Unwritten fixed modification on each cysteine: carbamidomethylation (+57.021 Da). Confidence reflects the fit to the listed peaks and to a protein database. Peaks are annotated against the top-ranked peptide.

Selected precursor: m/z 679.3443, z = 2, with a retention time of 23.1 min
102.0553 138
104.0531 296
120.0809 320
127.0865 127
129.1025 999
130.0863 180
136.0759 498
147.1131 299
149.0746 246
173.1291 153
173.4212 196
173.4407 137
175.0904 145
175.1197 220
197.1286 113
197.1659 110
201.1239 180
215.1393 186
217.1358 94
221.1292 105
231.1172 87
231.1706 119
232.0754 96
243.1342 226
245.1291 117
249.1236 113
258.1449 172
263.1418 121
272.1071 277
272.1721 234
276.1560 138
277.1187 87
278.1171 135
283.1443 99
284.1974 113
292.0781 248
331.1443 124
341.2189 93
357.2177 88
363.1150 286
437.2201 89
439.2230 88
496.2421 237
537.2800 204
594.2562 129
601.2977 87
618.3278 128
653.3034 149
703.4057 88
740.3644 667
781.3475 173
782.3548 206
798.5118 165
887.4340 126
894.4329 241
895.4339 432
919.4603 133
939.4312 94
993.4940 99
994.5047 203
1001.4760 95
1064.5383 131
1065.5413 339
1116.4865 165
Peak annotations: y(1)-H2O+ = 129.1025 | y(6)+ = 740.3644 | imm. Y = 136.0759 | imm. F = 120.0809 | y(1)+ = 147.1131 | y(4)+ = 496.2421 | y(1)-NH3+ = 130.0863 | y(2)-H2O+ = 258.1449 | imm. E = 102.0553 | y(2)+ = 276.1560 | b(8)+ = 919.4603 | int PFGYE = 594.2562 | b(5)+ = 618.3278 | y(7)+ = 887.4340 | y(8)+ = 1001.4760 | y(3)+ = 439.2230 | b(3)+ = 357.2177 | b(5)-NH3+ = 601.2977
Top hit: KLDNFPFGYEK
Reliability: 0.99
Competing matches: none in contention
PTMs: none; Molecular formula: C65H92N14O18; Monoisotopic mass: 1356.6714 Da; Precursor mass error: +1.9 ppm; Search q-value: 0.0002

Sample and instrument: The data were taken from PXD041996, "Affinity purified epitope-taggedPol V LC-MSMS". The sample material stems from Arabidopsis thaliana. Experimental condition: strain: T87 cell line; material: cultured cells; genotype: stably expressing 3xFLAG-10xHis-NRPE1 and GFP; extract: anti-FLAG affinity purified Pol V complex; medium: JPL3 medium. The protease here was trypsin. Acquired on Q Exactive with HCD.